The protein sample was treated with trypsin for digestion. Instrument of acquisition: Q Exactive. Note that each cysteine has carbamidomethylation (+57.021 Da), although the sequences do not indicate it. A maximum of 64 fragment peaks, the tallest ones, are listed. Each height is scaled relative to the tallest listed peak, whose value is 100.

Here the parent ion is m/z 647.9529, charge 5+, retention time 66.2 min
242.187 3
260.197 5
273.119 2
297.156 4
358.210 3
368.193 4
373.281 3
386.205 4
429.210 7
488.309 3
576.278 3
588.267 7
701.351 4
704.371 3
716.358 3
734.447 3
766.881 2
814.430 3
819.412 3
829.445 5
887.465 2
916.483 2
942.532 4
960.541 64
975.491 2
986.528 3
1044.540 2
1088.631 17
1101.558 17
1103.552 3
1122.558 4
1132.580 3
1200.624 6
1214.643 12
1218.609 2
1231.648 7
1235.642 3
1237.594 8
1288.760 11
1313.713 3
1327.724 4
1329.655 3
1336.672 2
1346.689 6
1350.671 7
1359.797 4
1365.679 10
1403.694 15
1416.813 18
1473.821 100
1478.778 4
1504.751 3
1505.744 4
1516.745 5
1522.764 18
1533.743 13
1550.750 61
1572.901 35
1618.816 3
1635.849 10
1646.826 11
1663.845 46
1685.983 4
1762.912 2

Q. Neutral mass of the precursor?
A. 3234.728 Da. Working: subtract the proton mass 1.00728 from the m/z, then multiply by 5.

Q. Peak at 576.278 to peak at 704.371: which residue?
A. Subtraction gives 128.093, which matches the residue mass of lysine (K) (128.095).

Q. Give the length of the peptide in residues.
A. Length: 30 residues.

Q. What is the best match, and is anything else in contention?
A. NAKDFKDKANVDGFLVGGASLKPEFVDIIK
Match confidence: confident, 99%
Other possibilities: none close

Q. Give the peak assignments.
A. 242.187: y(2)-H2O, 260.197: y(2), 273.119: internal-GGAS, 297.156: b(3)-NH3, 373.281: y(3), 429.210: b(4), 488.309: y(4), 576.278: b(5), 588.267: internal-PEFVD, 701.351: internal-PEFVDI, 704.371: b(6), 734.447: y(6), 766.881: b(14)-H2O^2, 942.532: y(8)-H2O, 960.541: y(8), 1088.631: y(9), 1132.580: b(10), 1231.648: b(11), 1288.760: y(11), 1329.655: b(12)-NH3, 1359.797: y(12), 1403.694: b(13), 1416.813: y(13), 1473.821: y(14), 1522.764: a(14), 1533.743: b(14)-NH3, 1550.750: b(14), 1572.901: y(15), 1635.849: a(15), 1646.826: b(15)-NH3, 1663.845: b(15), 1685.983: y(16), 1762.912: b(16)

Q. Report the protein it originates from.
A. Triosephosphate isomerase (TPI1, Q9P940), residues 216 to 245.

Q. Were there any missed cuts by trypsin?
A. It contains 3, located after K3, K6 and K8.